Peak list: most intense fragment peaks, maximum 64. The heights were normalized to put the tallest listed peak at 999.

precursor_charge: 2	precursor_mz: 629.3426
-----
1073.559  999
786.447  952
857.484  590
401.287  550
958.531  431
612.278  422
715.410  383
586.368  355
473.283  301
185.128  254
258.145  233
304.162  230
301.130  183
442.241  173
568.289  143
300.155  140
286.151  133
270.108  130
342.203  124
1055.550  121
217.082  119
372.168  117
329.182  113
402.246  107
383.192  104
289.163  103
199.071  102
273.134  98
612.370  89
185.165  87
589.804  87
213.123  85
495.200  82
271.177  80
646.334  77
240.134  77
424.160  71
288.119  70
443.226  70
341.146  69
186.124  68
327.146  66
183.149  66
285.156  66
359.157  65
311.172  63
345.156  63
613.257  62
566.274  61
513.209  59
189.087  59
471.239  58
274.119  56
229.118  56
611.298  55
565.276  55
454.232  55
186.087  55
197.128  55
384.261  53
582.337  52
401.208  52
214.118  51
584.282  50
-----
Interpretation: AIDTAAEIALNR (prob. 99%)
Mods: none
Molecular formula: C53H92N16O19
Monoisotopic mass: 1256.6725 Da
Error: -1.4 ppm
Species: Chlorobaculum tepidum
Observed mass: 1256.671 Da
Order not shown by the fragments: A1-I2, N11-R12
Fragment annotation: 185.128: b2; 189.087: internal DT-CO; 199.071: internal DT-H2O; 217.082: internal DT; 229.118: internal ID; 270.108: internal DTA-H2O; 288.119: internal DTA; 289.163: y2; 300.155: b3; 359.157: internal DTAA; 383.192: b4-H2O; 401.208: b4; 402.246: y3; 454.232: b5-H2O; 473.283: y4; 586.368: y5; 715.410: y6; 786.447: y7; 857.484: y8; 958.531: y9; 1055.550: y10-H2O; 1073.559: y10

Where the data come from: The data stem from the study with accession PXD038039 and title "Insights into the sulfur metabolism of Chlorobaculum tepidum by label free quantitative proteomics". Taxon: Chlorobaculum tepidum TLS. Proteolysis was carried out with trypsin. Fragment ions were generated by HCD.